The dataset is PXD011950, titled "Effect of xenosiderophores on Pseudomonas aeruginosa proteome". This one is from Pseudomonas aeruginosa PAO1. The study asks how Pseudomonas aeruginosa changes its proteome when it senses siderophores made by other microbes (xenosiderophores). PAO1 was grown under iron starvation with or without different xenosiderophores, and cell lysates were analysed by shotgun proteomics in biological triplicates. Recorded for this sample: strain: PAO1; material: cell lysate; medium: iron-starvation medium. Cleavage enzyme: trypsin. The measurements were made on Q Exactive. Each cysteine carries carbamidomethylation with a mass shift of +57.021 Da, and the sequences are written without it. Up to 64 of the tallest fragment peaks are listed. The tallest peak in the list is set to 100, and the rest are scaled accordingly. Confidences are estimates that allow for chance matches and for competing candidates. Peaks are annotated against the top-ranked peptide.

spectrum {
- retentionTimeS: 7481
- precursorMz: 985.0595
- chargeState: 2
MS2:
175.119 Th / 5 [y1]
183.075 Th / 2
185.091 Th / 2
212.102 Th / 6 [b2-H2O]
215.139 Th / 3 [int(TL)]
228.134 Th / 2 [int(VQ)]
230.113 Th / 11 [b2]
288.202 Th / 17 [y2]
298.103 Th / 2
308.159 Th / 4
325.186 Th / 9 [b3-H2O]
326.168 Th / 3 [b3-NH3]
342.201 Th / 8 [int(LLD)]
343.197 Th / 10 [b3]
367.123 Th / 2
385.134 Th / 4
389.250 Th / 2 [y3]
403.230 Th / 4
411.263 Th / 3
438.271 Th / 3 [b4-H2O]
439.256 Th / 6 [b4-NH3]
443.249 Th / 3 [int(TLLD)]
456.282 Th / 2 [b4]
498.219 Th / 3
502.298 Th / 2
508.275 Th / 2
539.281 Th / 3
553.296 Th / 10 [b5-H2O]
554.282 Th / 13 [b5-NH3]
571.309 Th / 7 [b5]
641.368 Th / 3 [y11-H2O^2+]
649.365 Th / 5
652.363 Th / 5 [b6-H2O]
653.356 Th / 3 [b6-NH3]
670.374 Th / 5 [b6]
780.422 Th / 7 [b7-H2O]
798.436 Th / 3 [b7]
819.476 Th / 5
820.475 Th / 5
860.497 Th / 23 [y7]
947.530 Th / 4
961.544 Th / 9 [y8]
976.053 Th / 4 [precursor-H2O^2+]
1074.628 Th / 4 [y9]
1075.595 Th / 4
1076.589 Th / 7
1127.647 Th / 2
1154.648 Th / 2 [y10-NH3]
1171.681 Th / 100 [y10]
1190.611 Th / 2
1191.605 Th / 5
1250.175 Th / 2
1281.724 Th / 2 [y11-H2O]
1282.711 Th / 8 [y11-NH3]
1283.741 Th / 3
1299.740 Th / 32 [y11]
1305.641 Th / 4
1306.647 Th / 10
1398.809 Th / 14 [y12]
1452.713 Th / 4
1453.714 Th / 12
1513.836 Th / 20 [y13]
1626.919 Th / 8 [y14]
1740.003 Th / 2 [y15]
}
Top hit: QTLLDVQPLTPNLFTLR
Assignment confidence: very strong
Calculated monoisotopic mass: 1968.1044 Da; Error: +0.0 ppm; Explained intensity: 78%; Cleavages seen: 12 of 16; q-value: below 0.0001; Protein match: ferredoxin--NADP(+) reductase (PA4615, Q9HVH6); Taxon: Pseudomonas aeruginosa; Precursor neutral mass: 1968.104 Da